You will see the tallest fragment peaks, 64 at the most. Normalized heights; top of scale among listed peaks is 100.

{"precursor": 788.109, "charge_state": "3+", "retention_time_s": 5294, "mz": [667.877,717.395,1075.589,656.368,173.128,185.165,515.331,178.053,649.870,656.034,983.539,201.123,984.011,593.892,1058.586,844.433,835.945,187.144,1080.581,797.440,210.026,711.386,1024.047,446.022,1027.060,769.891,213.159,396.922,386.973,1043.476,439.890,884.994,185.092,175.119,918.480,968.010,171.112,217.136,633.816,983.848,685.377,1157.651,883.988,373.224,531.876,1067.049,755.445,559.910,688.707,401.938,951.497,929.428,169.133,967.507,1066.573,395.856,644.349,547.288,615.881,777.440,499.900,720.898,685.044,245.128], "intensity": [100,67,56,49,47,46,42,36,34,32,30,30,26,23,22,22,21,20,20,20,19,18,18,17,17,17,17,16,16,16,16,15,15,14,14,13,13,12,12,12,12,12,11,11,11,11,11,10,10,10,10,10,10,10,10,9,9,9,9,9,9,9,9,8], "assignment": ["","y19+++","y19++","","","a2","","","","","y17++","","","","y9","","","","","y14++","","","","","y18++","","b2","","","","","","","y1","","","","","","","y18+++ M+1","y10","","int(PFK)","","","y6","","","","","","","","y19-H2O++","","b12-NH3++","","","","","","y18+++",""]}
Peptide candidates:
1. VIPSPFKHADIVTTTTHKTLR - high
Mods: none
Elemental formula: C107H176N30O30
Monoisotopic mass: 2361.3169 Da
Cleavages seen: 8 of 20
Measured neutral mass: 2361.305 Da

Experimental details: Organisms in this study: Homo sapiens and Mus musculus. Cleaved with trypsin. MS instrument: Q Exactive.